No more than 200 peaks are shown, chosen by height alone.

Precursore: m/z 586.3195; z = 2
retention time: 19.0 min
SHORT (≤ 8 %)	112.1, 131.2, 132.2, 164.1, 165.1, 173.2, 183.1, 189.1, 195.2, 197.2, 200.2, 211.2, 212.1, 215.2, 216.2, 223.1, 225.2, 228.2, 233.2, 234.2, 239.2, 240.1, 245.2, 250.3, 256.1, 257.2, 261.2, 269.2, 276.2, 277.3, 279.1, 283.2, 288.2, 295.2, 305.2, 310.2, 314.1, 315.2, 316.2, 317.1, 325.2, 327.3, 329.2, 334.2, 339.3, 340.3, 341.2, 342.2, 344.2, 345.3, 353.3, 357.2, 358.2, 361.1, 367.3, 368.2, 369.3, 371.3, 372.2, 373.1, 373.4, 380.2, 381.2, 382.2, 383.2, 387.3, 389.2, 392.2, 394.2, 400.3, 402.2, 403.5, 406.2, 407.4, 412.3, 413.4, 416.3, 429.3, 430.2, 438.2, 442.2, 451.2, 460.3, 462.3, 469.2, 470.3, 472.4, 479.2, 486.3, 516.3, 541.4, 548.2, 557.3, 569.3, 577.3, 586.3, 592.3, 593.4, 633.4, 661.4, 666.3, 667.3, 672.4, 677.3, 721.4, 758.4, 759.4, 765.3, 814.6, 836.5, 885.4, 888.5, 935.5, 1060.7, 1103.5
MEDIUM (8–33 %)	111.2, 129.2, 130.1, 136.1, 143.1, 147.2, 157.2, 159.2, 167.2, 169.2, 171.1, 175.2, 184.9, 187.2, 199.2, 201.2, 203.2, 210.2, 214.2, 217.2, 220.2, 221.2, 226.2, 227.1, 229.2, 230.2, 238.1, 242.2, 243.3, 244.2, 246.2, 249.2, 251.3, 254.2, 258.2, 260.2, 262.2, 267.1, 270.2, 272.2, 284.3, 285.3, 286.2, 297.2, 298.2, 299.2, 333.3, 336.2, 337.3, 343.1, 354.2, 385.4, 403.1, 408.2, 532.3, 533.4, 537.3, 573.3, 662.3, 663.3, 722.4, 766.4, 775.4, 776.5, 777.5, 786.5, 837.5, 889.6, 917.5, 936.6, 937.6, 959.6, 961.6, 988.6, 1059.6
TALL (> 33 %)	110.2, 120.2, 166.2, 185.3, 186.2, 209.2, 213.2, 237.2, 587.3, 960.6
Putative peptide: IVALNEEVER
Probability correct: 90%
Mods: none | Chemical formula: C50H86N14O18 | Bond coverage: 6 of 9 | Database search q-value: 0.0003 | Protein match: Nuclear pore glycoprotein p62 isoform X1 (LOC409734, A0A7M7H2J8) | Organism: Apis mellifera | Precursor neutral mass: 1170.624 Da | Order not shown by the fragments: I1-V2, N5-E6, V8-E9
Fragment matches:
mz,ion
175.2,y1
403.1,y3
532.3,y4
775.4,y6
888.5,y7
959.6,y8
213.2,b2
284.3,b3
157.2,y1-H2O
195.2,b2-H2O
185.3,a2
369.3,a4

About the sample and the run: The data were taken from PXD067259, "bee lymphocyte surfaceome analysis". The sample originates from Apis mellifera. Sample conditions: material: hemocytes; extract: cell-surface tryptic shaving peptides. The protein sample was treated with trypsin for digestion. Fragment spectra were generated by HCD and measured on Orbitrap Exploris 240. MS2 resolution: low (0.5 m/z tolerance).